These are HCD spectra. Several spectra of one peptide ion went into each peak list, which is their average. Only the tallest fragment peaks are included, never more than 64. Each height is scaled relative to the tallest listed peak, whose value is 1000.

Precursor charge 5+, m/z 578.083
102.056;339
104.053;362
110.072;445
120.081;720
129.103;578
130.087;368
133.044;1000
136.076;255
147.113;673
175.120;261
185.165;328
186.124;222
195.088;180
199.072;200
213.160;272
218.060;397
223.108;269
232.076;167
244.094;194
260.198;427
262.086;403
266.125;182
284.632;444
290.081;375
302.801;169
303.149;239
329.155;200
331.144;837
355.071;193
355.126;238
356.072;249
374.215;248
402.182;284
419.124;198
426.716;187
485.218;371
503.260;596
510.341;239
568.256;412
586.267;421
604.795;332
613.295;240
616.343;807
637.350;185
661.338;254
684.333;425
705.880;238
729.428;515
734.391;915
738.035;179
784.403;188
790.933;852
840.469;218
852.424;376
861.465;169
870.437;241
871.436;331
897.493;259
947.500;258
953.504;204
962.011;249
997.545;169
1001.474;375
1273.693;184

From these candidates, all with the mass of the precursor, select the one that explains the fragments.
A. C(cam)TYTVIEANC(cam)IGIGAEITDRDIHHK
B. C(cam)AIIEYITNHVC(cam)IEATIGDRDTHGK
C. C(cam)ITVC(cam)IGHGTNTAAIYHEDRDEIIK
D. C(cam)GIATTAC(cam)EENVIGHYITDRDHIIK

Answer: D, C(cam)GIATTAC(cam)EENVIGHYITDRDHIIK.

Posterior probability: 99%
Fragment matches:
102.056: immonium E
110.072: immonium H
129.103: y1-H2O+
130.087: y1-NH3+
133.044: a1+
136.076: immonium Y
147.113: y1+
185.165: internal-VI-CO
195.088: internal-GH
213.160: internal-VI
218.060: b2+
232.076: internal-AC(cam)
244.094: internal-EN
260.198: y2+
262.086: internal-C(cam)E-CO
290.081: internal-C(cam)E
303.149: a3+
331.144: b3+
402.182: b4+
419.124: internal-C(cam)EE
485.218: b5-H2O+
510.341: y4+
586.267: b6-H2O+
637.350: y10++
705.880: y11++
734.391: y12++
738.035: y18+++
790.933: y13++
840.469: y14++
897.493: y15++
953.504: y16-NH3++
962.011: y16++
997.545: y8+
1273.693: y10+